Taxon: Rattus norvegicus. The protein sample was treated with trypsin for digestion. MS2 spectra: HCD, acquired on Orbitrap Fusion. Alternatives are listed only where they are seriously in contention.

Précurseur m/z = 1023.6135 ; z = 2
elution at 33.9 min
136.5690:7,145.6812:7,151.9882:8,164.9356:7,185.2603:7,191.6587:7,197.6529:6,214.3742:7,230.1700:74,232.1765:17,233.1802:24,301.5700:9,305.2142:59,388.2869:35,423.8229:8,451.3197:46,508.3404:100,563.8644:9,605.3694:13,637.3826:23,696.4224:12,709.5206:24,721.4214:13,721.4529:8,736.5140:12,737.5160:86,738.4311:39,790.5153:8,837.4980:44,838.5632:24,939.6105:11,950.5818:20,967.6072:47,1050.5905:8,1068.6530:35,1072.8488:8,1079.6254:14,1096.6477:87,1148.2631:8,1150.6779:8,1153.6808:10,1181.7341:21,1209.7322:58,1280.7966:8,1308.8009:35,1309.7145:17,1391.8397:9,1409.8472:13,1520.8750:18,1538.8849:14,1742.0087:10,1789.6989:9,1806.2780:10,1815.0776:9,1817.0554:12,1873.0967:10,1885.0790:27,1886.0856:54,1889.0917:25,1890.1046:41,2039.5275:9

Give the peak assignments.
451.32: y1
508.34: y2
637.38: y3
738.43: y4
837.50: y5
950.58: y6
1079.63: y7
1309.71: y9
737.52: b1
838.56: b2
967.61: b3
1096.65: b4
1209.73: b5
605.37: b5^2
1308.80: b6
1409.85: b7
1538.88: b8
1391.84: b7-H2O
696.42: b7-H2O^2
1520.88: b8-H2O
709.52: a1
939.61: a3
1068.65: a4
1181.73: a5
1280.80: a6
305.21: intact tag

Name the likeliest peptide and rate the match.
- (tmtpro)-K(tmtpro)TEEIVTEGK(tmtpro) [99%]

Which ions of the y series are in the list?
y1, y2, y3, y4, y5, y6, y7 and y9.